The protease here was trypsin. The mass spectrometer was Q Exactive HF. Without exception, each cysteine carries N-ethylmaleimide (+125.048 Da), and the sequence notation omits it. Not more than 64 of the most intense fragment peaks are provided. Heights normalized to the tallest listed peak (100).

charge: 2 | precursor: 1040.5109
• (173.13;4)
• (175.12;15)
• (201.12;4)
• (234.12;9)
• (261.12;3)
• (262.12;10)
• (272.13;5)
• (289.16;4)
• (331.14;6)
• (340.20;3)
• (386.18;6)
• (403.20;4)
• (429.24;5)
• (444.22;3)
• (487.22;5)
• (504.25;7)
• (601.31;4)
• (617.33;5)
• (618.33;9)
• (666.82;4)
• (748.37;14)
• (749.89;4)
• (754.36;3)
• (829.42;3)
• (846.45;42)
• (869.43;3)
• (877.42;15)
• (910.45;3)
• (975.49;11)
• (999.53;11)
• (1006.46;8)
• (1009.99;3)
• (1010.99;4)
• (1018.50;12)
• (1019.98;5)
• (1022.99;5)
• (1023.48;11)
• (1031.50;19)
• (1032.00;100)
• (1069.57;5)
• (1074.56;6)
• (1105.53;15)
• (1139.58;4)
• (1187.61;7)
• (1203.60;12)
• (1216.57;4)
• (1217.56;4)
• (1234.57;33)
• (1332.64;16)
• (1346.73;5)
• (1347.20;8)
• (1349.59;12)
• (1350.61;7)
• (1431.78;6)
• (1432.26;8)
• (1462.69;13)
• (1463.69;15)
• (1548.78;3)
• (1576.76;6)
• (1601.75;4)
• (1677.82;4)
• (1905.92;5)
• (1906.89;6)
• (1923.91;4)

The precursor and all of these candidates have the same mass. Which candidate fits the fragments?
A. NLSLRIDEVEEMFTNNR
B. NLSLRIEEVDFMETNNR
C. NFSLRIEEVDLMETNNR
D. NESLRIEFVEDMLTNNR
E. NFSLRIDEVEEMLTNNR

It is E, NFSLRIDEVEEMLTNNR. The counts of b and y ions that match are 7 for A, 7 for B, 13 for C, 12 for D and 24 for E.

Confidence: 0.99
Fragment assignments: SL-CO internal (173.13), y1 (175.12), SL internal (201.12), a2 (234.12), b2 (262.12), y2-NH3 (272.13), y2 (289.16), b3-H2O (331.14), y3-NH3 (386.18), y3 (403.20), b4-H2O (444.22), y4-NH3 (487.22), y4 (504.25), b5-NH3 (601.31), y5 (617.33), b5 (618.33), b11++ (666.82), y6 (748.37), b7-NH3 (829.42), b7 (846.45), y7 (877.42), b8 (975.49), y8 (1006.46), parent-H2O++ (1031.50), parent-NH3++ (1032.00), b9 (1074.56), y9 (1105.53), b10 (1203.60), y10-H2O (1216.57), y10-NH3 (1217.56), y10 (1234.57), b11 (1332.64), y11 (1349.59), y12 (1462.69), b12 (1463.69), a13 (1548.78), b13 (1576.76), y13-NH3 (1601.75), b14 (1677.82), b16 (1905.92)